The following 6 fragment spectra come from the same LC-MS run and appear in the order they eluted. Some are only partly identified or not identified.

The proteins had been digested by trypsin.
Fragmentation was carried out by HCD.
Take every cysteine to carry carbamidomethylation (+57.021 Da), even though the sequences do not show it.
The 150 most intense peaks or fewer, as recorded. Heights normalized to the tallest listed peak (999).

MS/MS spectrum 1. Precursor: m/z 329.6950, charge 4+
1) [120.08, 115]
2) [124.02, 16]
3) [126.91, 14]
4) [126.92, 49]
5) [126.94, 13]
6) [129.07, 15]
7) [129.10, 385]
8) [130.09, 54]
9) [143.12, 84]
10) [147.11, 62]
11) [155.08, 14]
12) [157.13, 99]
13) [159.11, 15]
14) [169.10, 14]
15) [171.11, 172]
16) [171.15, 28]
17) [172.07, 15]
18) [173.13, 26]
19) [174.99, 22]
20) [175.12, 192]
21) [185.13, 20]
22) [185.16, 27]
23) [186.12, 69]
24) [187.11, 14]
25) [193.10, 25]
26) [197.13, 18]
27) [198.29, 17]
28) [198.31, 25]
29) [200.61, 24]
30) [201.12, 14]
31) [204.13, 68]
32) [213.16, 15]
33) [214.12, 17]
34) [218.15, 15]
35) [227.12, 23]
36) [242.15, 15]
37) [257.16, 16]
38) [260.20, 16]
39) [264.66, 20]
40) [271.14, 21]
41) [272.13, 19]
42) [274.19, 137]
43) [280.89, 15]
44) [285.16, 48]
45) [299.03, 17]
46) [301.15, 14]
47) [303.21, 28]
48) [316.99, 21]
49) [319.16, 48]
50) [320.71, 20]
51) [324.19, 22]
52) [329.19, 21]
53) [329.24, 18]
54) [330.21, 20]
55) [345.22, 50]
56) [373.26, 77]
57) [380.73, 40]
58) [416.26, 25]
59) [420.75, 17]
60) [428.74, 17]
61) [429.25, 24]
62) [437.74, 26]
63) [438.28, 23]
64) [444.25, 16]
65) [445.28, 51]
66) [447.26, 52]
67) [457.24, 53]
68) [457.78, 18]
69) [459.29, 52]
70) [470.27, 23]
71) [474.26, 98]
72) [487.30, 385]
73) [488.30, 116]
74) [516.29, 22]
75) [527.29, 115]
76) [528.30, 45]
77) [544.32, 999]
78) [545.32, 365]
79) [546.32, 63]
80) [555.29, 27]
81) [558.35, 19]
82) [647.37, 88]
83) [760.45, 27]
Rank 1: VGKN[+0.9840]GVITVKDGK (0.95)
PTMs: deamidation on N4; Precursor error: +0.1 ppm; Matched intensity: 21%
Peak assignments:
- 147.11: y1
- 204.13: y2
- 319.16: y3
- 447.26: y4
- 647.37: y6
- 324.19: y6++
- 760.45: y7
- 380.73: y7++
- 516.29: y10++
- 200.61: b4++
- 457.24: b5
- 130.09: y1-NH3
- 186.12: y2-H2O
- 187.11: y2-NH3
- 301.15: y3-H2O
- 429.25: y4-H2O
- 264.66: y5-H2O++
- 129.10: a2
- 272.13: int. N[+0.9840]GV

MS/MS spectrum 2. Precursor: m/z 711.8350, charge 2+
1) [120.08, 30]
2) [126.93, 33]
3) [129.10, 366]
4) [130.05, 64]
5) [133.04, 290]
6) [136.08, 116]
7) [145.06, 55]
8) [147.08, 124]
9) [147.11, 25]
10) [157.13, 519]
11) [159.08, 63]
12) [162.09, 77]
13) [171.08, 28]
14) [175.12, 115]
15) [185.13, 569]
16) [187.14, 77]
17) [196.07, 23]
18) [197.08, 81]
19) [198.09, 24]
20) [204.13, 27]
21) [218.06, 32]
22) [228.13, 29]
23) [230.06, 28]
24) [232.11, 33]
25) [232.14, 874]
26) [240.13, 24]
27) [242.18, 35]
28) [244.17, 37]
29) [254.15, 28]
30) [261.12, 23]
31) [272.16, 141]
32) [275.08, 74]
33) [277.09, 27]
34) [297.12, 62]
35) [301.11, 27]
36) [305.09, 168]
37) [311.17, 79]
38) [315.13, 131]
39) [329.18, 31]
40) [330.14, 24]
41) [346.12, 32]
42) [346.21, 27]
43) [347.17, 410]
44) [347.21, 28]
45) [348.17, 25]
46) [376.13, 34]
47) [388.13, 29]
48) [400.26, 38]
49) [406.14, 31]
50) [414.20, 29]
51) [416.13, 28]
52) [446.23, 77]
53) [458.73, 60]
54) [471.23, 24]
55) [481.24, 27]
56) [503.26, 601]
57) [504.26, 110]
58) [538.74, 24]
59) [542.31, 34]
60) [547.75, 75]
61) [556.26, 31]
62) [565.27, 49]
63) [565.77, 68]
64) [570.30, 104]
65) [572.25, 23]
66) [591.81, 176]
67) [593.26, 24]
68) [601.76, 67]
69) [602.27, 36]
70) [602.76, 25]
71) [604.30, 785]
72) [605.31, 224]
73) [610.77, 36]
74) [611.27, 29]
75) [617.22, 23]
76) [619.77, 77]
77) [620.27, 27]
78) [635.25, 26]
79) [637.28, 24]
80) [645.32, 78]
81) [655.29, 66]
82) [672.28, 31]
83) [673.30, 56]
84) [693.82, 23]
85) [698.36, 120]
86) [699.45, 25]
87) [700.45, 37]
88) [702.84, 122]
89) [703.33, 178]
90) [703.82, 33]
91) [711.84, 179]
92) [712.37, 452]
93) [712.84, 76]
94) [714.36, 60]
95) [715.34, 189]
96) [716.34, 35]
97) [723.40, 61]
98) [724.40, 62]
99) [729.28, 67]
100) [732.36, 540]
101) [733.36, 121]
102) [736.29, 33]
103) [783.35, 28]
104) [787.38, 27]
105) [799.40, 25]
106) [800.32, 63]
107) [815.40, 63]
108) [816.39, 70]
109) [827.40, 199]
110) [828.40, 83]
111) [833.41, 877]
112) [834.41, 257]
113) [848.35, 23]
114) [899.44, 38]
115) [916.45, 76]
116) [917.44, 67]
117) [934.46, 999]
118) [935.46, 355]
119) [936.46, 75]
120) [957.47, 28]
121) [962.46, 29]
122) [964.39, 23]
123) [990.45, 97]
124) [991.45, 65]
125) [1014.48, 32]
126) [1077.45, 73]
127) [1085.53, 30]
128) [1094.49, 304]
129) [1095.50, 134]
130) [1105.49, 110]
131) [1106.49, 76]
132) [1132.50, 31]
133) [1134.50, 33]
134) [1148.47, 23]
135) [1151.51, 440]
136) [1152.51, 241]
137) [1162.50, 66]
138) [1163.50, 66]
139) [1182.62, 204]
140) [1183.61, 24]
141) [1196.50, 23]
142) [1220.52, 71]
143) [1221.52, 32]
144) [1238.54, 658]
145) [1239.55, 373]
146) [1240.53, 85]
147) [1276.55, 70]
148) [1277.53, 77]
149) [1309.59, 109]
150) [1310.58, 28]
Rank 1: LASGCTTQTGVDGR (0.99)
PTMs: only the fixed ones; Precursor error: -1.0 ppm; Matched intensity: 68%
Peak assignments:
- 175.12: y1
- 232.14: y2
- 347.17: y3
- 446.23: y4
- 503.26: y5
- 604.30: y6
- 732.36: y7
- 833.41: y8
- 934.46: y9
- 1094.49: y10
- 547.75: y10++
- 1151.51: y11
- 1238.54: y12
- 619.77: y12++
- 1309.59: y13
- 655.29: y13++
- 185.13: b2
- 272.16: b3
- 329.18: b4
- 330.14: y3-NH3
- 714.36: y7-H2O
- 715.34: y7-NH3
- 815.40: y8-H2O
- 816.39: y8-NH3
- 916.45: y9-H2O
- 917.44: y9-NH3
- 458.73: y9-H2O++
- 538.74: y10-H2O++
- 610.77: y12-H2O++
- 254.15: b3-H2O
- 311.17: b4-H2O
- 572.25: b6-H2O
- 157.13: a2
- 244.17: a3
- 702.84: prec-H2O++
- 703.33: prec-NH3++
- 711.84: prec++
- 145.06: int. SG
- 159.08: int. AS
- 218.06: int. GC
- 305.09: int. SGC
- 376.13: int. ASGC
- 406.14: int. SGCT
- 133.04: immonium C(cam)
- 348.17: y3 isotope
- 504.26: y5 isotope
- 605.31: y6 isotope
- 611.27: y12-H2O++ isotope
- 620.27: y12++ isotope
- 716.34: y7-NH3 isotope
- 733.36: y7 isotope
- 834.41: y8 isotope
- 935.46: y9 isotope
- 1095.50: y10 isotope
- 1152.51: y11 isotope
- 1239.55: y12 isotope

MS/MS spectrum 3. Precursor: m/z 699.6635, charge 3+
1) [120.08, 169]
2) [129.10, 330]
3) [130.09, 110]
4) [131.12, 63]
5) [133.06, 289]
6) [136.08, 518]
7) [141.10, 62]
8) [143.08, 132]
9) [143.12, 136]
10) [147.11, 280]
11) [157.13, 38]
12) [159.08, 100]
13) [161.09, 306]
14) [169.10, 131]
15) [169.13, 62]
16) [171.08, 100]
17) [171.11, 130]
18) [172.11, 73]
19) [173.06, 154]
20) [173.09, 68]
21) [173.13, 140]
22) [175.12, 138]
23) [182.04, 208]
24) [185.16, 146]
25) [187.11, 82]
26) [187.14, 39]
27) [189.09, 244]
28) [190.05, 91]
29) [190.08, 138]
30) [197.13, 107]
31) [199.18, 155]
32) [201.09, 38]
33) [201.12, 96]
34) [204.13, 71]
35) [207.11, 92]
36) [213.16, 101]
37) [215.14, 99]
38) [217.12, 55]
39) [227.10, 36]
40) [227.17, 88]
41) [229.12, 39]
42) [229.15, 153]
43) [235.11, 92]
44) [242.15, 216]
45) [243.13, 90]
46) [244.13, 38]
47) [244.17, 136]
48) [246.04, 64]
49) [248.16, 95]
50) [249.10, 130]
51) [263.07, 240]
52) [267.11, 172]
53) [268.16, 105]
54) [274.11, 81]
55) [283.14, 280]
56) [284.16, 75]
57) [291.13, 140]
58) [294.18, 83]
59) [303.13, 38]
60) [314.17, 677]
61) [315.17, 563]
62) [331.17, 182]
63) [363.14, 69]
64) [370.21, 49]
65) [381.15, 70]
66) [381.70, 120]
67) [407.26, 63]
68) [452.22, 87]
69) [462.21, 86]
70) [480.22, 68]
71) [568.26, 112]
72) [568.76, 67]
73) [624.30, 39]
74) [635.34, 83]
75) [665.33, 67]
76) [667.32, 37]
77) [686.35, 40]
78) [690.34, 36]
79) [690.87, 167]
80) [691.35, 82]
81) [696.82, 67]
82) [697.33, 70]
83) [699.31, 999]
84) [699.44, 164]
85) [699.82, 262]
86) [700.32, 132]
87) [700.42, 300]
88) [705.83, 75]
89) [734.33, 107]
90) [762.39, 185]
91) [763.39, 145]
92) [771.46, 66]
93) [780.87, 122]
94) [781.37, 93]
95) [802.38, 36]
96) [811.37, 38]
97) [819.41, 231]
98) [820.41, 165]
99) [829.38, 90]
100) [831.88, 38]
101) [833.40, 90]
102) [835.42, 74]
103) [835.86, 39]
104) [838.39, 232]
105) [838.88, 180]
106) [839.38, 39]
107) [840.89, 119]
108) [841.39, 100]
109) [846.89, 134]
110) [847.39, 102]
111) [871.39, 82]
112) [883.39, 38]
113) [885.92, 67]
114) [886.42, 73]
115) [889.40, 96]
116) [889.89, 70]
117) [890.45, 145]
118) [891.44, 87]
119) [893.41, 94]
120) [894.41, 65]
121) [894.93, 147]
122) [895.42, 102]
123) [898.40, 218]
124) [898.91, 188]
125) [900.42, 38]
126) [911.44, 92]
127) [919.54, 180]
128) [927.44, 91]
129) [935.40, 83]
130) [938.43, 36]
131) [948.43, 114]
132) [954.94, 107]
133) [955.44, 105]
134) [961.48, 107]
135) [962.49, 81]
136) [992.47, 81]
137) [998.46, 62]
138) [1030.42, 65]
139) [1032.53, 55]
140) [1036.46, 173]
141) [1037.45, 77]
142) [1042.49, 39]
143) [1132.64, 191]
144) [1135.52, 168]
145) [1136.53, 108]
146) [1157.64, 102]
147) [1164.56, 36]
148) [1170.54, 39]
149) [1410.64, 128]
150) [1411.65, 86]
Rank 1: GIATEADN[+0.9840]QYAAAGPNVNYR as its M+1 isotope (0.65); GIATEADNQ[+0.9840]YAAAGPNVNYR as its M+1 isotope (0.15)
Peak assignments (top candidate):
- 175.12: y1
- 452.22: y3
- 665.33: y5
- 762.39: y6
- 381.70: y6++
- 819.41: y7
- 890.45: y8
- 961.48: y9
- 1032.53: y10
- 171.11: b2
- 242.15: b3
- 802.38: y7-NH3
- 883.39: b9-H2O
- 143.12: a2
- 136.08: immonium Y
- 763.39: y6 isotope
- 820.41: y7 isotope
- 962.49: y9 isotope

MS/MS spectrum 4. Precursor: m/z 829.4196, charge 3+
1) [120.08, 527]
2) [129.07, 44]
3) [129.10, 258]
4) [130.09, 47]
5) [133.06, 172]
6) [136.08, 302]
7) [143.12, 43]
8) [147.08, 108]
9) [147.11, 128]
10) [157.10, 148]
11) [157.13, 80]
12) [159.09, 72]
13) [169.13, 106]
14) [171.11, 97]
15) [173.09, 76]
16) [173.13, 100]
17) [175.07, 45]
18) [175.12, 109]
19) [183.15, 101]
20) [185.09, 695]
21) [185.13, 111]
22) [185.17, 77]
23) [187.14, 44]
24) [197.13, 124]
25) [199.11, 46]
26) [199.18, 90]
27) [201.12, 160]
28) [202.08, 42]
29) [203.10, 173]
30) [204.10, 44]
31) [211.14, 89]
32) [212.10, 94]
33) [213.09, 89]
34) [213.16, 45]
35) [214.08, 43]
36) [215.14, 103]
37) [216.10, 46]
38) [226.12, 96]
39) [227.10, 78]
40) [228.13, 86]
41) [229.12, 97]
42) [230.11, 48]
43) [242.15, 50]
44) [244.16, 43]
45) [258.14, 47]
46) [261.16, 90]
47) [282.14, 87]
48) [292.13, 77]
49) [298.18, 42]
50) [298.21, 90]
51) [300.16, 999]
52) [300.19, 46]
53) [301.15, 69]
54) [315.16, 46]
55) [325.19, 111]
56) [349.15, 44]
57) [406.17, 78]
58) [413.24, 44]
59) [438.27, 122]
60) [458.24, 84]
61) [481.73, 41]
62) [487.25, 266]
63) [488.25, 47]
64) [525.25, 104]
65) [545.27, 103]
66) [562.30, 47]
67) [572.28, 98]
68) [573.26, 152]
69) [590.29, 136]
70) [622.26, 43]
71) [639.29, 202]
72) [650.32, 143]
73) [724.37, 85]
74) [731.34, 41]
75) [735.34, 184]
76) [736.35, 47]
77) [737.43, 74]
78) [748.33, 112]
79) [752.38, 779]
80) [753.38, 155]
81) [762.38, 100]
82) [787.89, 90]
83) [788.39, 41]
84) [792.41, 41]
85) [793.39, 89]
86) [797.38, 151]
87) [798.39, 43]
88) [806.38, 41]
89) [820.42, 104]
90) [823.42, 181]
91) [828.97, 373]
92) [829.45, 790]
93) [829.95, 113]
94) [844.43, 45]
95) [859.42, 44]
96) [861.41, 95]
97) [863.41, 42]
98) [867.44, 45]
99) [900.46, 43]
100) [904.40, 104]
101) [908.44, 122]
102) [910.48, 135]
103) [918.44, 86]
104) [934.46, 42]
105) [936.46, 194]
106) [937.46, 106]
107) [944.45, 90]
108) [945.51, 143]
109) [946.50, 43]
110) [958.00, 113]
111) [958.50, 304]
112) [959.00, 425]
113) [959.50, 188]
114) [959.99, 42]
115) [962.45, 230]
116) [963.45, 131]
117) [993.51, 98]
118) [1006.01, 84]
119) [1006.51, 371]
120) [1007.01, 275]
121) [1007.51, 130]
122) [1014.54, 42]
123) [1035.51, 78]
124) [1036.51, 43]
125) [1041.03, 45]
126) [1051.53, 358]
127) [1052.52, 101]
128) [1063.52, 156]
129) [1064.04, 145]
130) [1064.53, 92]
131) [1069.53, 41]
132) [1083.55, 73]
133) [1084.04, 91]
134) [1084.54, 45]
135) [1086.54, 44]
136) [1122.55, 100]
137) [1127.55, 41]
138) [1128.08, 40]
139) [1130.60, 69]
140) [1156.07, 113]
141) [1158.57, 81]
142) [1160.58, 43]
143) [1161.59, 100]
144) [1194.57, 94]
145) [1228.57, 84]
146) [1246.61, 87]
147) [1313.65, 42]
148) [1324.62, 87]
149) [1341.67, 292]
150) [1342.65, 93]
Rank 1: RGEEFEITPVSSELLFYPENK as its M+2 isotope (0.99)
PTMs: none; Matched intensity: 20%
Peak assignments:
- 147.11: y1
- 261.16: y2
- 487.25: y4
- 650.32: y5
- 797.38: y6
- 910.48: y7
- 748.33: b6
- 861.41: b7
- 962.45: b8
- 481.73: b8++
- 1158.57: b10
- 731.34: b13++
- 787.89: b14++
- 844.43: b15++
- 129.10: y1-H2O
- 130.09: y1-NH3
- 1006.51: y8-NH3
- 1127.55: y19-NH3++
- 1156.07: y20-NH3++
- 944.45: b8-H2O
- 1160.58: b20-H2O++
- 934.46: a8
- 298.18: int. TPV
- 120.08: immonium F
- 136.08: immonium Y
- 488.25: y4 isotope
- 788.39: b14++ isotope
- 798.39: y6 isotope
- 963.45: b8 isotope

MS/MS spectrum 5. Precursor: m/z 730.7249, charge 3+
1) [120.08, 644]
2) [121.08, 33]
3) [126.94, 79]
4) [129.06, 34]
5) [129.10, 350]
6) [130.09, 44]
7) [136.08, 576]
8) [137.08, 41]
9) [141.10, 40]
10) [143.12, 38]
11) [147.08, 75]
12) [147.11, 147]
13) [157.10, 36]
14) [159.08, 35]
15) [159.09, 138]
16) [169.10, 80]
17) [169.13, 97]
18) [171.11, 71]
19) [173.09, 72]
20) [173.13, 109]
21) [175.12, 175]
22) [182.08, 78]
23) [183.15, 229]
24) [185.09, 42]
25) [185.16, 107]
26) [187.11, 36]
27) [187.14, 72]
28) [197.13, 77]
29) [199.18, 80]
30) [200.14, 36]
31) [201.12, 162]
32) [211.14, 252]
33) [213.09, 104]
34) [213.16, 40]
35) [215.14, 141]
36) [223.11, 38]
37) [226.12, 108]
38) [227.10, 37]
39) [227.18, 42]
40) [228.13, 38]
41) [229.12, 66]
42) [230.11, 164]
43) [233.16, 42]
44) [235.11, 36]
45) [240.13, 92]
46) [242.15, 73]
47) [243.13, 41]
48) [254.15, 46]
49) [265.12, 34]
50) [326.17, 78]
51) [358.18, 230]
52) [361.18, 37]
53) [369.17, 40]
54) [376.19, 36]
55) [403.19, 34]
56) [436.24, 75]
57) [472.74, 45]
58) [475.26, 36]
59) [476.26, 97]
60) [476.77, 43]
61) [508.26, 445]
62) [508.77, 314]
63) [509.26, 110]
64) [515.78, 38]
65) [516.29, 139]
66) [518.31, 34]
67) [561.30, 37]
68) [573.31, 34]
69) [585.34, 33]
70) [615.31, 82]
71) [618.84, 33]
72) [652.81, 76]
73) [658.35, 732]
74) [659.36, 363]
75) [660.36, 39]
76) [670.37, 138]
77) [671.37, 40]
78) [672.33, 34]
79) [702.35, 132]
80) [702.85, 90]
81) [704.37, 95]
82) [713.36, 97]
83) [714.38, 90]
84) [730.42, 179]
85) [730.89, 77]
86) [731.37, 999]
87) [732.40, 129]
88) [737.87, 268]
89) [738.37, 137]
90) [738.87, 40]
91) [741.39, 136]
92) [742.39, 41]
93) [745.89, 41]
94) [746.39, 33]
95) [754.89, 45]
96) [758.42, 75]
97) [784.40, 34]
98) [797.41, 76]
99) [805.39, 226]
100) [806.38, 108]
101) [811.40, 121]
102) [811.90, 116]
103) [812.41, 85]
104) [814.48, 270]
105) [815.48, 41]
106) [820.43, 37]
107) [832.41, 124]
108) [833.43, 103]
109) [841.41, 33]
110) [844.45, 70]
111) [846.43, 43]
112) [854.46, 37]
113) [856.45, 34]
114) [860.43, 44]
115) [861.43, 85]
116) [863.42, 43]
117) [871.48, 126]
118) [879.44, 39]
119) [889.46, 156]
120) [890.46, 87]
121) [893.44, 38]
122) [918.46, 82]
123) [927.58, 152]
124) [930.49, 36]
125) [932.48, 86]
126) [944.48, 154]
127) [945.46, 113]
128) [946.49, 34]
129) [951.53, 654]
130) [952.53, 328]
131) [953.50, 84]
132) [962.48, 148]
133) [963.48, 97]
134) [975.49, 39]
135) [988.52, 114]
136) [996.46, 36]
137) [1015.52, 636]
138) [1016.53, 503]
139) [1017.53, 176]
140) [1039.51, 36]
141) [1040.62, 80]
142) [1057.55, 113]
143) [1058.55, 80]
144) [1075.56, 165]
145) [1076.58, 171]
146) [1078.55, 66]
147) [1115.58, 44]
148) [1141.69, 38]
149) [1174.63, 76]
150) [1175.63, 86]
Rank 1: EKDFLVETLVPLM[+15.9949]PSLGER as its M+1 isotope (0.99)
PTMs: oxidation on M13; Matched intensity: 44%
Peak assignments:
- 175.12: y1
- 361.18: y3
- 561.30: y5
- 658.35: y6
- 805.39: y7
- 403.19: y7++
- 918.46: y8
- 1015.52: y9
- 508.26: y9++
- 732.40: b6
- 861.43: b7
- 962.48: b8
- 1075.56: b9
- 1174.63: b10
- 741.39: y7-CH4SO
- 951.53: y9-CH4SO
- 476.26: y9-CH4SO++
- 240.13: b2-H2O
- 615.31: b5-H2O
- 714.38: b6-H2O
- 944.48: b8-H2O
- 945.46: b8-NH3
- 472.74: b8-H2O++
- 1057.55: b9-H2O
- 833.43: a7
- 358.18: int. PLM[+15.9949]
- 376.19: int. DFL
- 475.26: int. DFLV
- 120.08: immonium F
- 121.08: immonium F isotope
- 476.77: y9-CH4SO++ isotope
- 508.77: y9++ isotope
- 659.36: y6 isotope
- 660.36: y6 2nd isotope
- 742.39: y7-CH4SO isotope
- 806.38: y7 isotope
- 952.53: y9-CH4SO isotope
- 963.48: b8 isotope
- 1016.53: y9 isotope
- 1017.53: y9 2nd isotope
- 1058.55: b9-H2O isotope
- 1175.63: b10 isotope

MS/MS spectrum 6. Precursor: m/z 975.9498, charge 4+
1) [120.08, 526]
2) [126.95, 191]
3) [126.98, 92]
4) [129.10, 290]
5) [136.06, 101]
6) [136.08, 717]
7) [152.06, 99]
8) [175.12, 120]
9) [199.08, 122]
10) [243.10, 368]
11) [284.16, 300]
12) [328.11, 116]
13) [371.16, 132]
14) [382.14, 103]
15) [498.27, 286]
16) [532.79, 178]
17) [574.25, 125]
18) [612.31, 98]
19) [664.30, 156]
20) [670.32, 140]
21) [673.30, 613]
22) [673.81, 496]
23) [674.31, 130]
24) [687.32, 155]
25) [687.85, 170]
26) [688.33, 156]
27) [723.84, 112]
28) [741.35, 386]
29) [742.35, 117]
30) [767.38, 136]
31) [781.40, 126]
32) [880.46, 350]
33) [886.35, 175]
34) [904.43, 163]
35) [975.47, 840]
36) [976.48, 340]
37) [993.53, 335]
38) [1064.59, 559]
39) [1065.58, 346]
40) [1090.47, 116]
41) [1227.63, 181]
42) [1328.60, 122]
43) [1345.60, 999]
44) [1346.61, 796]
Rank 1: VPAAGWGQILAYM[+15.9949]AFCEVSQEQTPGTDAYAGDFGFK as its M+2 isotope (0.85)
PTMs: oxidation on M13; Matched intensity: 59%
Peak assignments:
- 498.27: y4
- 670.32: y6
- 741.35: y7
- 904.43: y8
- 1090.47: y10
- 1345.60: y13
- 673.30: y13++
- 723.84: y14++
- 767.38: b8
- 880.46: b9
- 993.53: b10
- 1064.59: b11
- 1227.63: b12
- 129.10: y1-H2O
- 1328.60: y13-NH3
- 664.30: y13-H2O++
- 371.16: int. PGTD
- 382.14: int. AYM[+15.9949]
- 120.08: immonium F
- 136.08: immonium Y
- 673.81: y13++ isotope
- 674.31: y13++ 2nd isotope
- 742.35: y7 isotope